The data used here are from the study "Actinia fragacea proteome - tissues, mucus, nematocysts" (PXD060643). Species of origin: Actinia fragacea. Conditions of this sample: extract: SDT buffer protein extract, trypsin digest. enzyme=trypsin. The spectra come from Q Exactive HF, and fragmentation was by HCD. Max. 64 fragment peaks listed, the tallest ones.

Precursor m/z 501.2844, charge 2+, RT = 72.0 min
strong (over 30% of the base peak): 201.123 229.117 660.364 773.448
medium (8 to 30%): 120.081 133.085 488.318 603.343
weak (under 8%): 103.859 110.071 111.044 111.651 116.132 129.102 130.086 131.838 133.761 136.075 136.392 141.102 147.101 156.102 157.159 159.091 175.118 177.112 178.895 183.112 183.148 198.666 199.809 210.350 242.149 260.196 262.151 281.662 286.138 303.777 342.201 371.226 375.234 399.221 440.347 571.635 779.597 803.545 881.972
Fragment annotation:
y1+ +R	175.12
y2+ +S	262.15
y3+ +L	375.23
y4+ +L	488.32
y5+ +D	603.34
y6+ +G	660.36
y7+ +L	773.45
b2+ +DI	229.12
b3+ +L	342.20
b4+ +G	399.22
a2+	201.12
a4+	371.23
int. LGD	286.14
Assignment: DILGDLLSR (prob. 99%)
Mods: none | Elemental formula: C43H76N12O15 | Calculated monoisotopic mass: 1000.5553 Da | Intensity explained: 68% | From protein: Cullin-associated NEDD8-dissociated protein 1-like isoform X1 (LOC116298808, A0A6P8I7D8) | Measured neutral mass: 1000.554 Da | Order not shown by the fragments: D1-I2